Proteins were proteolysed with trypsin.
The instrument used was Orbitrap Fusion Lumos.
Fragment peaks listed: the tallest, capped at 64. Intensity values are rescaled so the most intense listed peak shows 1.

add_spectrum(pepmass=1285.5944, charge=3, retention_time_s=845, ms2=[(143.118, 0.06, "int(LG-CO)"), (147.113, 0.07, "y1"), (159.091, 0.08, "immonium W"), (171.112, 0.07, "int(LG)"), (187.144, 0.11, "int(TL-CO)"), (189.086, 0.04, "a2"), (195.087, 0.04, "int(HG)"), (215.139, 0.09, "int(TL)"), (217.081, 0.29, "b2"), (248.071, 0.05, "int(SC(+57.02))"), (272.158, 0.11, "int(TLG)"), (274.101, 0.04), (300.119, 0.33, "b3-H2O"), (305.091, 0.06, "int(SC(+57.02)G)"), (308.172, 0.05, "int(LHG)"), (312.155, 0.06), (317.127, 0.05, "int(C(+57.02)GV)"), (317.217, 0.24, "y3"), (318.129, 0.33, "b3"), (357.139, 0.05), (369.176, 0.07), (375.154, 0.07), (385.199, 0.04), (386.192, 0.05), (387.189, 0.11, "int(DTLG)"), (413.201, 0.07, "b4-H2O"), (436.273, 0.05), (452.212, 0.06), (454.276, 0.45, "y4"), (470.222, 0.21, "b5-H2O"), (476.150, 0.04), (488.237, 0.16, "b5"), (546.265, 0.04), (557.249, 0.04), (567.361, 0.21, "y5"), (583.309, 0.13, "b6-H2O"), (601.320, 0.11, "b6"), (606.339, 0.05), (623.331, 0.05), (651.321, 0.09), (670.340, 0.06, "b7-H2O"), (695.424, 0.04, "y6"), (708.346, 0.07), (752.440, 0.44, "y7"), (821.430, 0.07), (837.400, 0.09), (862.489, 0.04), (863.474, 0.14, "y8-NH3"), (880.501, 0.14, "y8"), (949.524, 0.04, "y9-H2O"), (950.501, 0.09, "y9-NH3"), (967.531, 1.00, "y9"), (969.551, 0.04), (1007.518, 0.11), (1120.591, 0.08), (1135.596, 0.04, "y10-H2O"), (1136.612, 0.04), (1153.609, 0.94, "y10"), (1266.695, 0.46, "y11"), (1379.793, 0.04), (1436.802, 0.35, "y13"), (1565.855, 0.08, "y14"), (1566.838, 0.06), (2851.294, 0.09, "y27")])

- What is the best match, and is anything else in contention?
  * TDTLGLSC(+57.02)GVGSGNC(+57.02)SNSSSSNFEGLLWSQGQLHGLK (0.99)

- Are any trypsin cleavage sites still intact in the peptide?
  It has none.

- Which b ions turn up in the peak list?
  b2, b3, b5 and b6.

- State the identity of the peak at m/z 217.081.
  m/z 217.081 represents b2, namely the first 2 residues (TD), charge 1+.

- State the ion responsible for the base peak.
  m/z 967.531 = y9; the last 9 residues (SQGQLHGLK), charge 1+.